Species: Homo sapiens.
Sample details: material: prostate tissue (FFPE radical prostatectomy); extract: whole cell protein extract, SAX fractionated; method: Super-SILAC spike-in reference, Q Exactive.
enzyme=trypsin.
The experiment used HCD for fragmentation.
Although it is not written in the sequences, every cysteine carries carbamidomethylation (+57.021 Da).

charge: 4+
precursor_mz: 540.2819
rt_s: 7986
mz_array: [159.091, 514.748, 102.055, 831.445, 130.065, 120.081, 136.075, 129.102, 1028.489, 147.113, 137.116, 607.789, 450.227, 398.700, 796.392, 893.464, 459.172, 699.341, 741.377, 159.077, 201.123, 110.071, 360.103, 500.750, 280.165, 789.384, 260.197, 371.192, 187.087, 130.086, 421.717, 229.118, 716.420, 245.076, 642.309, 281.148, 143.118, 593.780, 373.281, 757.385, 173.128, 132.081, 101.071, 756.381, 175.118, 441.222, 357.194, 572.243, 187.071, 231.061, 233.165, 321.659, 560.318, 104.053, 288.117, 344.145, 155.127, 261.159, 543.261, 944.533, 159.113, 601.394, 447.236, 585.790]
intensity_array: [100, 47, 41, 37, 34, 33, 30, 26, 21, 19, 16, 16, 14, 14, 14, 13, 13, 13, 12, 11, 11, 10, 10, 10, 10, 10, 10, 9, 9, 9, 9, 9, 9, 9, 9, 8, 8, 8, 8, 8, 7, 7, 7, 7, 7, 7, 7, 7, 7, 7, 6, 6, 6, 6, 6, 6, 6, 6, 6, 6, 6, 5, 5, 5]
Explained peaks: 102.055: imm(E) | 110.071: imm(H) | 129.102: y1-18 | 130.086: y1-17 | 136.075: imm(Y) | 147.113: y1 | 159.077: internal-TG | 159.091: imm(W) | 173.128: internal-VT-28 | 187.071: internal-GE | 201.123: internal-VT | 229.118: b3^2 | 231.061: internal-DD | 245.076: internal-DE | 260.197: y2 | 288.117: internal-TGE | 321.659: b5^2 | 344.145: internal-LDD | 360.103: internal-DDE | 371.192: b6^2 | 373.281: y3 | 421.717: b7^2 | 441.222: b8-18^2 | 450.227: b8^2 | 459.172: internal-DDEV | 514.748: b9^2 | 601.394: y5 | 607.789: b10^2 | 642.309: b5 | 716.420: y6 | 741.377: b6 | 831.445: y7 | 944.533: y8 | 1028.489: b9
Putative IDs:
#1 HRYNAVTGEWLDDEVLIK: 0.99
Mods: none; Calculated monoisotopic mass: 2157.0855 Da; Mass error: +6.0 ppm; Explained intensity: 65%; Bonds covered: 13 of 17; Taxon: Homo sapiens; Observed mass: 2157.098 Da; Order not fixed by the main ion series: H1-Y3, N4-A5, E14-V15